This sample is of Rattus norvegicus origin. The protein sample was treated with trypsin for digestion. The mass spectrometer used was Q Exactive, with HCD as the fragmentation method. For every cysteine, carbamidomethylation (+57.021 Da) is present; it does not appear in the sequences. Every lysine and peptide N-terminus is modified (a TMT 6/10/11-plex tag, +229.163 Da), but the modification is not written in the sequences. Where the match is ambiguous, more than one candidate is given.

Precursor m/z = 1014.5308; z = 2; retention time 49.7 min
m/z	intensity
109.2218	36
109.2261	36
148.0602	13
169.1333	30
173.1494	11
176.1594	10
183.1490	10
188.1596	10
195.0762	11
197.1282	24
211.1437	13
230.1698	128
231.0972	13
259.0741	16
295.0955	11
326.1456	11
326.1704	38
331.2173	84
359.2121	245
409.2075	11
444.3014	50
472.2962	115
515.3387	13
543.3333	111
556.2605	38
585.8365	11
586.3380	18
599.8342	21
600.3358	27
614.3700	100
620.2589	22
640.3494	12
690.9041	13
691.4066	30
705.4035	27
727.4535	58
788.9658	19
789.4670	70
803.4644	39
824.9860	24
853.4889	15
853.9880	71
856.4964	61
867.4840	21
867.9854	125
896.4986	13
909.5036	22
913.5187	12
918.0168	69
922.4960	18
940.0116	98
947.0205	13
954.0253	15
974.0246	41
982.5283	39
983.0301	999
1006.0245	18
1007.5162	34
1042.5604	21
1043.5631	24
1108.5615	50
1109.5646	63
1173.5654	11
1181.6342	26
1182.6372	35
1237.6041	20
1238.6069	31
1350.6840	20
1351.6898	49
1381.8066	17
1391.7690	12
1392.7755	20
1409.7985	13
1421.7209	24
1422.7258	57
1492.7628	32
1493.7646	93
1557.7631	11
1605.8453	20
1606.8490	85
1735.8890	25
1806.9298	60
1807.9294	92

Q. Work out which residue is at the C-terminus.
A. Residue: glutamate (E).

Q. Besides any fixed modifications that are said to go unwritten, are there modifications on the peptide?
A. Yes, it has oxidation on M15.

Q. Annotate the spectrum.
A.
  148.0602 y1
  230.1698 whole tag
  231.0972 y2-CH4SO
  295.0955 y2
  326.1704 int(PVE)
  331.2173 a1
  359.2121 b1
  444.3014 a2
  472.2962 b2
  515.3387 a3
  543.3333 b3
  556.2605 y5-CH4SO
  599.8342 b9++
  600.3358 b9++ M+1
  614.3700 b4
  620.2589 y5
  727.4535 b5
  856.4964 b6
  867.4840 b14++
  913.5187 b7
  922.4960 y8-CH4SO
  982.5283 parent-CH4SO++
  1042.5604 b8
  1043.5631 b8 M+1
  1108.5615 y10-CH4SO
  1109.5646 y10-CH4SO M+1
  1181.6342 b9-NH3
  1182.6372 b9-NH3 M+1
  1237.6041 y11-CH4SO
  1350.6840 y12-CH4SO
  1391.7690 b11-NH3
  1392.7755 b11-NH3 M+1
  1421.7209 y13-CH4SO
  1492.7628 y14-CH4SO
  1605.8453 y15-CH4SO

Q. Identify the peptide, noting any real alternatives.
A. EIAALEGERPLPVEM(+15.99)E
Assignment confidence: firm, 99%